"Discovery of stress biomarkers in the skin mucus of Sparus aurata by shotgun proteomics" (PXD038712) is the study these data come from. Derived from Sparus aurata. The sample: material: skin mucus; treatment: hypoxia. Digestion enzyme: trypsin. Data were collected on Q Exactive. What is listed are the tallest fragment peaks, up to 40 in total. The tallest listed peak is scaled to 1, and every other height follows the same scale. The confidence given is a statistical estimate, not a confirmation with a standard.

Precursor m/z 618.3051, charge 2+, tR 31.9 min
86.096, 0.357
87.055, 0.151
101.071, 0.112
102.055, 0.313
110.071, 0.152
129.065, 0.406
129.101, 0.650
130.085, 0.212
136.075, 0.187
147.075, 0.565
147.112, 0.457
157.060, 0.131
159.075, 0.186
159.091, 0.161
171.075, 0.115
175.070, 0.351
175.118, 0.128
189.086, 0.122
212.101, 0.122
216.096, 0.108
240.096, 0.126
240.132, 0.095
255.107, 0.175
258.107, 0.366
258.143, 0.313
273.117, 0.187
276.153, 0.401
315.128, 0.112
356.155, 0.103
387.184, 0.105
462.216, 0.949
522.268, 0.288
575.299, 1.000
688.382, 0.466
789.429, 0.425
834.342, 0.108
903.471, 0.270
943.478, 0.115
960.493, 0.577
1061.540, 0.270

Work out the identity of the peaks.
86.096 is Imm-L/I, 87.055 is Imm-N, 102.055 is Imm-E, 129.101 is y1-18, 130.085 is y1-17, 147.075 is a2, 147.112 is y1, 157.060 is b2-18, 159.075 is internal-TG, 171.075 is internal-ST-18, 175.070 is b2, 189.086 is internal-ST, 216.096 is internal-NT, 255.107 is internal-TGN-18, 258.107 is b3-18, 258.143 is y2-18, 273.117 is internal-TGN, 276.153 is y2, 315.128 is b4-18, 387.184 is y3-18, 462.216 is y4, 522.268 is y10-18^2, 575.299 is y5, 688.382 is y6, 789.429 is y7, 903.471 is y8, 960.493 is y9, 1061.540 is y10

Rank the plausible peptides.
{"SSTGNTILGEEK": "fairly confident, 90%"}

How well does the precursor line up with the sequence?
The calculated m/z equals 618.3093; accordingly, the error equals -6.8 ppm.

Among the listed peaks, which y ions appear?
y1, y2, y4, y5, y6, y7, y8, y9 and y10.

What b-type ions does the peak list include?
b2.